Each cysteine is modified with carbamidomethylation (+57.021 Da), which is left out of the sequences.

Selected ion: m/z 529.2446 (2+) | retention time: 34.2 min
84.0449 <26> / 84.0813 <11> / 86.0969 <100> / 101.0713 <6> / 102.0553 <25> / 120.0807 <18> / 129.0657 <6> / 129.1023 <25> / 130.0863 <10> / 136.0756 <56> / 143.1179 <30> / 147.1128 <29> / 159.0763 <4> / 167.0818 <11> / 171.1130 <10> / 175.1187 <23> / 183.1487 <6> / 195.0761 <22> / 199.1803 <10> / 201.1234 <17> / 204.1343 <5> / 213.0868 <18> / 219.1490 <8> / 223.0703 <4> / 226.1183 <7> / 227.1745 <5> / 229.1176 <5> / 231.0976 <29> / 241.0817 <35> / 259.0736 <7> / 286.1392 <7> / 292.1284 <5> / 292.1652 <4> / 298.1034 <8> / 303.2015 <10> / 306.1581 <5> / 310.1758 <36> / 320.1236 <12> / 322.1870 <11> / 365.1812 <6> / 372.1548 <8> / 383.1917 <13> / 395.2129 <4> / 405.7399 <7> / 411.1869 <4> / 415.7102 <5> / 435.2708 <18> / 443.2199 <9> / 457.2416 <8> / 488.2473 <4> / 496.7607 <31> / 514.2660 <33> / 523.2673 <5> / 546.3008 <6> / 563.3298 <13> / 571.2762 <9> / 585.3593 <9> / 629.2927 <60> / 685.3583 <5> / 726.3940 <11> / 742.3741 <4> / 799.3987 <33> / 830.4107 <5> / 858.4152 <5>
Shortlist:
  EEGLN(deam)GFYK 99%
Molecular formula: C48H68N10O17
Precursor error: -1.6 ppm
Share of listed intensity explained: 65%
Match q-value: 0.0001
From protein: Phosphate carrier protein, mitochondrial (PSYICH_LOCUS10492, A0A9P0CVK1)
Residues: 206-214
Taxon: Psylliodes chrysocephalus
Neutral mass: 1056.475 Da
Residues whose order the peaks leave open: none
Peak labels:
imm(L/I) 86.10
y5 629.29
imm(Y) 136.08
y2 310.18
b2-H2O 241.08
y4 514.27
y7 799.40
GL-CO internal 143.12
a2 231.10
y1 147.11
imm(E-H2O) 84.04
a1 102.06
y1-H2O 129.10
imm(F) 120.08
LN(deam)-CO internal 201.12
N(deam)GF internal 320.12
imm(K-NH3) 84.08
y1-NH3 130.09
GL internal 171.11
b3-H2O 298.10
y3 457.24
GLN(deam) internal 286.14
LN(deam) internal 229.12
y6 742.37
b4-H2O 411.19
y2-H2O 292.17

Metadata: Taxon: Psylliodes chrysocephalus. Experimental condition: material: whole body, adult females (pool of 4). The digesting enzyme was trypsin. Run on Q Exactive, fragmented with HCD.